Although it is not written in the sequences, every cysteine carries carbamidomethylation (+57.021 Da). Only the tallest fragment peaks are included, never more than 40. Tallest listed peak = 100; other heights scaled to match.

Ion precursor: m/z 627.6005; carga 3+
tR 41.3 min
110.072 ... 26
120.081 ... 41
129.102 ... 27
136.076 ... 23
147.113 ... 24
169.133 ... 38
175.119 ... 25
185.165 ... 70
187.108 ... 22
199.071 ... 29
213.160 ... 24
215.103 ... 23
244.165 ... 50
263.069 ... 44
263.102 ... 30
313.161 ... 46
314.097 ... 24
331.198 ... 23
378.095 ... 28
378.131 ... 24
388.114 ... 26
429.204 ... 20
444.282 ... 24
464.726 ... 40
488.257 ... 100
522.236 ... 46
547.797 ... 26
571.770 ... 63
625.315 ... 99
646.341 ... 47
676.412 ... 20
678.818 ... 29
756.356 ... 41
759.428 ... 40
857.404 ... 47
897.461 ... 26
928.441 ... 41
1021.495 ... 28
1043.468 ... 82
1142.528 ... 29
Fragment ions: 175.119 is y(1) +R, 488.257 is y(5), 625.315 is y(6) +H, 313.161 is y(6)^2, 756.356 is y(7) +M, 857.404 is y(8) +T, 429.204 is y(8)^2, 928.441 is y(9) +A, 464.726 is y(9)^2, 1043.468 is y(10) +D, 522.236 is y(10)^2, 1142.528 is y(11) +V, 571.770 is y(11)^2, 678.818 is y(13)^2 +DV, 263.069 is b(2) +M[+15.9949]D, 378.095 is b(3) +D, 199.071 is b(2)-CH4SO, 314.097 is b(3)-CH4SO, 187.108 is int. DV-CO, 215.103 is int. DV, 263.102 is int. DF, 378.131 is int. DDF, 110.072 is H immonium, 120.081 is F immonium
Match: M[+15.9949]DDFDVVDATMHGNAAR
Confidence: 0.99
Mods: oxidation on M1
Molecular formula: C76H117N23O29S2
Calculated mass: 1879.7829 Da
Error: -1.7 ppm
Intensity explained: 66%
Bond coverage: 11 of 16
Protein: Histone-lysine N-methyltransferase 2B (KMT2B, Q9UMN6)
Position in protein: 2633-2649
Taxon: Homo sapiens
Residues the ladder does not order: M1-D2, D5-V6, G13-A16

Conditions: The biological source of the sample is Homo sapiens. Peptides were produced with trypsin as the protease. Fragmentation mode: HCD.